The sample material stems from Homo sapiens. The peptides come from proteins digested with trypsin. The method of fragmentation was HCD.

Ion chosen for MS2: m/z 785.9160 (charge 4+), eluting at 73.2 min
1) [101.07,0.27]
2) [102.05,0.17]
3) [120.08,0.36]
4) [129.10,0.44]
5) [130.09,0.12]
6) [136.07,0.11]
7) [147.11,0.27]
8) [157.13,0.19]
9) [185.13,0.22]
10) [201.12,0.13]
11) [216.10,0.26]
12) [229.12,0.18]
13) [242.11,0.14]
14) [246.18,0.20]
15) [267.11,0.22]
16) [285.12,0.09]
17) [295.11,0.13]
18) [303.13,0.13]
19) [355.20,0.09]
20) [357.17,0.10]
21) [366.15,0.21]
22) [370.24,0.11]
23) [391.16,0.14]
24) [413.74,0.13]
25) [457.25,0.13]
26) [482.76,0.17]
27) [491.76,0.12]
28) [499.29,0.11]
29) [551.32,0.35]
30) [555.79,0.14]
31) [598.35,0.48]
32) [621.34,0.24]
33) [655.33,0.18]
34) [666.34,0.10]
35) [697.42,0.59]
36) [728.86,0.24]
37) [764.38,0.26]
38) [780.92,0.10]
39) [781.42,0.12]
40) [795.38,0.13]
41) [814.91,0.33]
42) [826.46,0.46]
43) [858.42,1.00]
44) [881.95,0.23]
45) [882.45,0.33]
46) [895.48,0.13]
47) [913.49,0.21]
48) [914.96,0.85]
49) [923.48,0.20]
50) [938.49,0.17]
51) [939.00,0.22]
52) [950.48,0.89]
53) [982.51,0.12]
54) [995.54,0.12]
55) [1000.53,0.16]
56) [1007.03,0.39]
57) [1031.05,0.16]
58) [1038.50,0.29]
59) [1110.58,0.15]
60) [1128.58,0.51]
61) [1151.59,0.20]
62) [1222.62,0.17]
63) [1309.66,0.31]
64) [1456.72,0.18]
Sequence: KIQEVVESSQLALSTAFSALDKEDTGFVK
Probability correct: 99%
Molecular formula: C139H226N34O48 | Calculated monoisotopic mass: 3139.6289 Da | Explained intensity: 83% | Bonds covered: 24 of 28 | Protein's organism: Homo sapiens | Order taken from the database: K1-Q3, T25-F27
Peak assignments: 101.07 -> imm. Q, 102.05 -> imm. E, 120.08 -> imm. F, 129.10 -> y1-H2O, 130.09 -> y1-NH3, 147.11 -> y1, 157.13 -> int(LA-CO), 185.13 -> int(LA), 201.12 -> int(LS), 216.10 -> int(SQ), 229.12 -> int(EV), 246.18 -> y2, 285.12 -> int(SSQ-H2O), 303.13 -> int(SSQ), 357.17 -> int(QEV), 370.24 -> b3, 413.74 -> b7++, 457.25 -> b8++, 491.76 -> b9-H2O++, 499.29 -> b4, 551.32 -> y5, 555.79 -> b10-H2O++, 598.35 -> b5, 621.34 -> b11++, 655.33 -> y12++, 666.34 -> y6, 697.42 -> b6, 728.86 -> y13++, 764.38 -> y14++, 795.38 -> y7, 814.91 -> y15++, 826.46 -> b7, 858.42 -> y16++, 895.48 -> b8-H2O, 913.49 -> b8, 914.96 -> y17++, 923.48 -> y8, 950.48 -> y18++, 982.51 -> b9-H2O, 1000.53 -> b9, 1007.03 -> y19++, 1038.50 -> y9, 1110.58 -> b10-H2O, 1128.58 -> b10, 1151.59 -> y10, 1222.62 -> y11, 1309.66 -> y12, 1456.72 -> y13